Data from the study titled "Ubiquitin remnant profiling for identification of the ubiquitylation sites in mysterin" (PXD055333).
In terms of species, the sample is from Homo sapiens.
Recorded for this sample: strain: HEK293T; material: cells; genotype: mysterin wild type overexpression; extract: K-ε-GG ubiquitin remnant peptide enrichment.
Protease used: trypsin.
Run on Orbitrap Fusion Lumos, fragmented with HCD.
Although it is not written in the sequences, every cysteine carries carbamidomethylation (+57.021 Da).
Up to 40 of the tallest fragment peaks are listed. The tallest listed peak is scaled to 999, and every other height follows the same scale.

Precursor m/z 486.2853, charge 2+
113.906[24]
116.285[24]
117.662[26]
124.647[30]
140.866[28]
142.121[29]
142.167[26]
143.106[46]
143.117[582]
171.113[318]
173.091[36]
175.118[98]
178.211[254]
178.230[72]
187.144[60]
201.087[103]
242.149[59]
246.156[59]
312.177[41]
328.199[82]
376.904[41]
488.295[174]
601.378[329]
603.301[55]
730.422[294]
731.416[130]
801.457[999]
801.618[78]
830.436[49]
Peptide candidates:
1. AVAELK[GG]AR | very high
Mods: a diglycine remnant of ubiquitin on K6
Error: +0.1 ppm
Cleavages seen: 6 of 7
Order not fixed by the main ion series: A1-V2
Peak assignments:
143.12,a2
171.11,b2
173.09,AE-CO internal
175.12,y1
201.09,AE internal
242.15,b3
246.16,y2
488.30,y3
601.38,y4
730.42,y5
801.46,y6